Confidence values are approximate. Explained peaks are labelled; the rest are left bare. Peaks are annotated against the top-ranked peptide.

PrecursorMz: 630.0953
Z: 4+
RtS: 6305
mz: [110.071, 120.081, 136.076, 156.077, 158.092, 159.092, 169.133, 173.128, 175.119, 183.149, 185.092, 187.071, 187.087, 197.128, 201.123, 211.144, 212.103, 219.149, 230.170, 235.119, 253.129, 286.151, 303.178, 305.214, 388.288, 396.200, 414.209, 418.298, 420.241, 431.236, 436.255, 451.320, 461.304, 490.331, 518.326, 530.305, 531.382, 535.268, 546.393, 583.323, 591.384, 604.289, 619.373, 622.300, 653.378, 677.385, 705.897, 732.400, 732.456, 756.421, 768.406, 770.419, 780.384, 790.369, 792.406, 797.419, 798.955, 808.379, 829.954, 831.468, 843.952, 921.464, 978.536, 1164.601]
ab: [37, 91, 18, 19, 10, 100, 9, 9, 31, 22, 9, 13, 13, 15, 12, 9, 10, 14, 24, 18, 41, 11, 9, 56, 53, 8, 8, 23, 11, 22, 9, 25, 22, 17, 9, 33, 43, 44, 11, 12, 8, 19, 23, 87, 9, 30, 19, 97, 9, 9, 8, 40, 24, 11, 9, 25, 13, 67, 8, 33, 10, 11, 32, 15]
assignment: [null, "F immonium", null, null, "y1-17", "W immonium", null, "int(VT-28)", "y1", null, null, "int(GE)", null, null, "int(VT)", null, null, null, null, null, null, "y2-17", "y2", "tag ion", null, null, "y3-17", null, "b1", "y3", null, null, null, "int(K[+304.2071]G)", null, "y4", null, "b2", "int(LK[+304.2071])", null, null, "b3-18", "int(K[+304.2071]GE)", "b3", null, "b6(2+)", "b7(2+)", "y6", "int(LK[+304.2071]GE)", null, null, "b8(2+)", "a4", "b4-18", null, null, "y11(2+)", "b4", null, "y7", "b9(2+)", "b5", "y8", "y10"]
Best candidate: [+304.2071]-DDSWLK[+304.2071]GEFVTTVQQR
Confidence: 0.99
Runners-up: -
Modifications: a TMTpro tag on the N-terminus and a TMTpro tag on K6
Theoretical neutral mass: 2516.3520 Da
Precursor mass error: +0.0 ppm
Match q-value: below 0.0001
Protein's organism: Homo sapiens
Precursor neutral mass: 2516.352 Da

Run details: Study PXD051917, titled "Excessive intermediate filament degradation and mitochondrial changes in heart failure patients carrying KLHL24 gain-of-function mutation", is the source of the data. The sample was obtained from Homo sapiens. Proteins were subjected to digestion with trypsin. Instrument: Orbitrap Exploris 480, HCD.